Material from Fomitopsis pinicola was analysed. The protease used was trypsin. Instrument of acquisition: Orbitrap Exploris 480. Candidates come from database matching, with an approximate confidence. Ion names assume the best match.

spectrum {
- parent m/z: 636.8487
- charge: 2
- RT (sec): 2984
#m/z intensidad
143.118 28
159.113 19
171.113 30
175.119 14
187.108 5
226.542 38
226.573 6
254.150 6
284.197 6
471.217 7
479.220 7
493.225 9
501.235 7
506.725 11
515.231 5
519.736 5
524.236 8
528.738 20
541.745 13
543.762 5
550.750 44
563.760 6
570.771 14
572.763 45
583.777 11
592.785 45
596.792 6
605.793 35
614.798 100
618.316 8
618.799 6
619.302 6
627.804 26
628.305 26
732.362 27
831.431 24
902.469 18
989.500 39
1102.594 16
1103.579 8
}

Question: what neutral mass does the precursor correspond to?
1271.683 Da = 2 × (m/z − 1.00728).

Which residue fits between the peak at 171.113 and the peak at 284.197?
The gap is 113.084, which matches leucine or isoleucine (L/I), residue mass 113.084.

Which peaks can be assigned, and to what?
175.119 [y1 +R], 618.316 [y6], 732.362 [y7 +N], 831.431 [y8 +V], 902.469 [y9 +A], 989.500 [y10 +S], 1102.594 [y11 +L], 171.113 [b2 +AV], 284.197 [b3 +L], 143.118 [a2]

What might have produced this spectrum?
AVLSAVNSAIGDR (near certain)

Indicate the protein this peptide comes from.
2-isopropylmalate synthase (DAEQUDRAFT_810038, A0A165S028, Daedalea quercina), residues 584 to 596; the same sequence is also encoded elsewhere (other genes: 1).